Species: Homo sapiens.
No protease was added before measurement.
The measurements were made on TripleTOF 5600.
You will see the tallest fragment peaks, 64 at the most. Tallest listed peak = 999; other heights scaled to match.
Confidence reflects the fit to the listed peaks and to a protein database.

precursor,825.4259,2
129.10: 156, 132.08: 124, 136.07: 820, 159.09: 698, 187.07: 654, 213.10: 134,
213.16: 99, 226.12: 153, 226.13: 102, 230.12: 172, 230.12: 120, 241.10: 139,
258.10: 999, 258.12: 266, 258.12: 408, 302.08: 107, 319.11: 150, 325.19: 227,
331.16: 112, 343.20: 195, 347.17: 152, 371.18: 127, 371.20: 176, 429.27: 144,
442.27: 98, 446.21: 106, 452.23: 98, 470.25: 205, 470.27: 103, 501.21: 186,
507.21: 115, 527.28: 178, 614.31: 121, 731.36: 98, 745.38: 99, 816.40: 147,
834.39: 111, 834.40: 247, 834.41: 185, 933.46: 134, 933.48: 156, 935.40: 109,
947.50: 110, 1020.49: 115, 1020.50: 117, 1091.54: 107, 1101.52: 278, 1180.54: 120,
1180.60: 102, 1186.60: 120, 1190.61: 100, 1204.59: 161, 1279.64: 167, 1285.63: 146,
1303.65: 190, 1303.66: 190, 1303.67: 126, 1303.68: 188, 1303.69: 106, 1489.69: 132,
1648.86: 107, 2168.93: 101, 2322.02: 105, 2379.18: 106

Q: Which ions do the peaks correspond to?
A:
347.17 y3
1180.54 y11
1279.64 y12
187.07 b2
258.10 b3
371.20 b4
470.25 b5
527.28 b6
933.46 b9
1020.50 b10
1204.59 b12
1303.66 b13
1489.69 b14
745.38 b14^2
1186.60 b12-H2O
1285.63 b13-H2O
230.12 a3
343.20 a4
442.27 a5
816.40 precursor-H2O^2
213.16 IV internal
230.12 WA-CO internal
258.12 WA internal
331.16 KDS internal
136.07 immonium Y
159.09 immonium W

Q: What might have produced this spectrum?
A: DAAIVGYKDSPSVWAA (high, 99%)

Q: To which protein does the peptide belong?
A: Profilin-1 (PFN1, P07737), residues 19 to 34.

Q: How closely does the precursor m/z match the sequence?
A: Expected m/z 825.4121; deviation +16.7 ppm.